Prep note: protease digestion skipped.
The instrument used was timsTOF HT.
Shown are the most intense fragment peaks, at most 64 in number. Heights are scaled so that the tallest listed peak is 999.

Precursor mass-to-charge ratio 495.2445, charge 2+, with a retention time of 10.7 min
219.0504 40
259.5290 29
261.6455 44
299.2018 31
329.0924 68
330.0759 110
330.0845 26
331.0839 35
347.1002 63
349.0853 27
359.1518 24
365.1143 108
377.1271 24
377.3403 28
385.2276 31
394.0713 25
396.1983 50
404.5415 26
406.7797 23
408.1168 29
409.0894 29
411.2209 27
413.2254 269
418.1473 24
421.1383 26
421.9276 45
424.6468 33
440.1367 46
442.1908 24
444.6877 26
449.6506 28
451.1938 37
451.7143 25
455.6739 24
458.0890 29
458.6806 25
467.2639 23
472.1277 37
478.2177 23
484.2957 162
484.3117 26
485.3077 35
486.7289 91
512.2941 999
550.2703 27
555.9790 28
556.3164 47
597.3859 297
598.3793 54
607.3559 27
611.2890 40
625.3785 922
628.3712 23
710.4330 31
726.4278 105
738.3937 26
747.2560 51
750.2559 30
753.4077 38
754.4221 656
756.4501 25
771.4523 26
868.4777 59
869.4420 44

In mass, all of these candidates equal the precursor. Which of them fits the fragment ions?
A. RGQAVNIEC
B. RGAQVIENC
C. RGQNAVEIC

(B)
The number of matched b and y ions is 3 for A, 5 for B and 1 for C.

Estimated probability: 98%
Interpreted peaks: 512.2941 (b5); 625.3785 (b6); 754.4221 (b7); 597.3859 (a6); 413.2254 (b4); 365.1143 (y3); 726.4278 (a7); 486.7289 (precursor-NH3++); 347.1002 (y3-H2O); 396.1983 (b4-NH3)